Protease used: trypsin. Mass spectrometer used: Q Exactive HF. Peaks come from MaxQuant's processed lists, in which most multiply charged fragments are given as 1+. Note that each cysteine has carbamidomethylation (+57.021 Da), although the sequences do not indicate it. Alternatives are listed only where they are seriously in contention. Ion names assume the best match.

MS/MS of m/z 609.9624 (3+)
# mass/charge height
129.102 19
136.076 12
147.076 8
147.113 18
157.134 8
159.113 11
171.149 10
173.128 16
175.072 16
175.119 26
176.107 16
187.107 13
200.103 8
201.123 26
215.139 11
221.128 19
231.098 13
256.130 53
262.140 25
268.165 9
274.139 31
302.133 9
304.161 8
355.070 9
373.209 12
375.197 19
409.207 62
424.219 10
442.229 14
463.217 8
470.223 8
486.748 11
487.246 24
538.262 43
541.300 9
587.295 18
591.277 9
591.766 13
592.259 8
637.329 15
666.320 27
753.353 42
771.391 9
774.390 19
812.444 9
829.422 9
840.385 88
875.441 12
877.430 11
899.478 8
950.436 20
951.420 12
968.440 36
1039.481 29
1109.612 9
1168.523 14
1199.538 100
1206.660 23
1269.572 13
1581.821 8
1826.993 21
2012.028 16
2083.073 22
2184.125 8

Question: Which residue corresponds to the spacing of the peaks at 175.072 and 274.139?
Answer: gap=99.067; residue=valine (V); residue mass=99.068

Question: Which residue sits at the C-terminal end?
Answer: The residue is arginine (R).

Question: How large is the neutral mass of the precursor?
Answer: It comes to 1826.865 Da, via (m/z − 1.00728) × 3.

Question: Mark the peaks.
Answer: 175.119 [y(1) +R], 304.161 [y(2) +E], 375.197 [y(3) +A], 538.262 [y(4) +Y], 666.320 [y(5) +Q], 753.353 [y(6) +S], 840.385 [y(7) +S], 968.440 [y(8) +Q], 1039.481 [y(9) +A], 1168.523 [y(10) +E], 1269.572 [y(11) +T], 175.072 [b(2) +SS], 274.139 [b(3) +V], 373.209 [b(4) +V], 950.436 [y(8)-H2O], 951.420 [y(8)-NH3], 256.130 [b(3)-H2O], 442.229 [b(5)-H2O], 541.300 [b(6)-H2O], 771.391 [b(8)-H2O], 147.076 [a(2)], 159.113 [internal SV-CO], 173.128 [internal VT-CO], 187.107 [internal SV], 200.103 [internal AQ], 201.123 [internal VT], 231.098 [internal TE], 302.133 [internal TEA], 136.076 [Imm-Y]

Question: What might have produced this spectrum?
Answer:
  SSVVSVTEAQSSQYAER | 0.99

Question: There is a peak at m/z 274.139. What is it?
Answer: mz=274.139; ion=b(3); description=the first 3 residues (SSV), charge 1+